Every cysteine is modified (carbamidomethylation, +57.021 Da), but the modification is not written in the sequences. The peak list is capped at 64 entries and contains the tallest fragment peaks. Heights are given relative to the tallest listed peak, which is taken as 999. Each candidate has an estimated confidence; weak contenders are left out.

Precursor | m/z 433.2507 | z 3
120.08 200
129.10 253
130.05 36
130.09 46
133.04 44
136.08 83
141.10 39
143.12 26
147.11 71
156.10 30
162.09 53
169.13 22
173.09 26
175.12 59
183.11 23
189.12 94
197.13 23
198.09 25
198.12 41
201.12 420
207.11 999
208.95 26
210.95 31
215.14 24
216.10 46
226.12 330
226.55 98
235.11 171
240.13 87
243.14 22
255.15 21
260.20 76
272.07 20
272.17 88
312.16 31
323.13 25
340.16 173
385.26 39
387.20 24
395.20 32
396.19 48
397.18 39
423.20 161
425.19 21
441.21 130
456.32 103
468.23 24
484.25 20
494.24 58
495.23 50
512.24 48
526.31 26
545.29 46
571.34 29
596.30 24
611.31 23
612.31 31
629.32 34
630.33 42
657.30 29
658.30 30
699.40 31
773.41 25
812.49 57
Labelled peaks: 147.11 y1 +K | 260.20 y2 +L | 456.32 y4 +PV | 571.34 y5 +D | 699.40 y6 +Q | 812.49 y7 +I | 129.10 y1-18 | 130.09 y1-17 | 526.31 y9-18(2+) | 201.12 a2
Putative peptide: DIEKIQDPVLK
Confidence: fairly high
Modified residues: none; Molecular formula: C58H100N14O19; Calculated monoisotopic mass: 1296.7289 Da; Cleavages seen: 6 of 10; Taxon: Fervidobacterium pennivorans; Observed mass: 1296.730 Da; Peptide ends: one end was not made by the enzyme

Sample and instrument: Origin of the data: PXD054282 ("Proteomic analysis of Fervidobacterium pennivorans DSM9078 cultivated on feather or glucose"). The sample analysed here came from Fervidobacterium pennivorans DSM 9078. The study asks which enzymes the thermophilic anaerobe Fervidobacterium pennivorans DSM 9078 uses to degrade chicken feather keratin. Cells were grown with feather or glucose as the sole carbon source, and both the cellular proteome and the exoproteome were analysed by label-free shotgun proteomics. Sample conditions: strain: DSM 9078; genome: CP003260. Proteolytic enzyme: trypsin. The mass spectrometer used for acquisition was Orbitrap Exploris 480.